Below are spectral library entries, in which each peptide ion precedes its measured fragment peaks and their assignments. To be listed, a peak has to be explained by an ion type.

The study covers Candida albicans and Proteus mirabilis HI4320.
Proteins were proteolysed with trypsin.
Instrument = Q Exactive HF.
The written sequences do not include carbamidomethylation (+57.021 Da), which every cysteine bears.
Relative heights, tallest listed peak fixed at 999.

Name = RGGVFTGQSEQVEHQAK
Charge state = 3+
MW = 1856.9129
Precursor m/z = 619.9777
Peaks
517.290=999 (b5)
370.220=905 (b4)
675.360=809 (b7)
120.081=693 (imm F)
618.338=664 (b6)
483.269=552 (y4)
129.102=516 (y1-H2O)
612.310=502 (y5)
489.294=489 (a5)
328.198=451 (y3-H2O)
147.113=438 (y1)
803.417=405 (b8)
711.382=374 (y6)
329.180=368 (y3-NH3)
822.410=340 (y7-NH3)
775.425=323 (a8)
130.087=302 (y1-NH3)
342.227=281 (a4)
590.343=262 (a6)
300.667=243 (b6-H2O 2+)
494.239=233 (internal-QVEH)
1055.521=229 (y9)
647.365=212 (a7)
1019.491=201 (b10)
594.295=184 (y5-H2O)
356.195=179 (y6 2+)
872.434=171 (b9-H2O)
346.213=170 (y3)
Confidence in the match: near certain